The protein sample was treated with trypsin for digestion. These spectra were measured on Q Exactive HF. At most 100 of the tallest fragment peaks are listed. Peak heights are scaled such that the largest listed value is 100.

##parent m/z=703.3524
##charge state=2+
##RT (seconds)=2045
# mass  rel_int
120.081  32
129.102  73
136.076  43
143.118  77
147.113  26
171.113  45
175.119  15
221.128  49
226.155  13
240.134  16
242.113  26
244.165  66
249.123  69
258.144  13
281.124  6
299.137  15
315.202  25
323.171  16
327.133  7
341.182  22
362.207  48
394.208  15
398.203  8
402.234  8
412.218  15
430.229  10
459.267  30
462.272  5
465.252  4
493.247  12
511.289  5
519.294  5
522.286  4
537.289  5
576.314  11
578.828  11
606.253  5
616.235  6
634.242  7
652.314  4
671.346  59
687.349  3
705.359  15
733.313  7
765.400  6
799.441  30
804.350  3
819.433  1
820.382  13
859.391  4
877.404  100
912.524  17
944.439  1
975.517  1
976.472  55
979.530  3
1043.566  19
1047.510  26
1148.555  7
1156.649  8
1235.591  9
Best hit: GLSTAVGDEGGFAPK, probability 0.99
Modified residues: none
Elemental formula: C61H96N16O22
Monoisotopic mass: 1404.6885 Da
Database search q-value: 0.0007
Precursor neutral mass: 1404.690 Da
Fragment ions: immonium F at 120.081; y1-H2O+ at 129.102; a2+ at 143.118; y1+ at 147.113; b2+ at 171.113; y2-H2O+ at 226.155; b3-H2O+ at 240.134; y2+ at 244.165; b3+ at 258.144; y3+ at 315.202; b4-H2O+ at 341.182; a5+ at 402.234; b5-H2O+ at 412.218; b5+ at 430.229; y4+ at 462.272; b6-H2O+ at 511.289; y5+ at 519.294; y6+ at 576.314; y7-H2O+ at 687.349; y7+ at 705.359; y8+ at 820.382; y9-H2O+ at 859.391; y9+ at 877.404; b11+ at 944.439; y10+ at 976.472; y11+ at 1047.510; y12+ at 1148.555; y13+ at 1235.591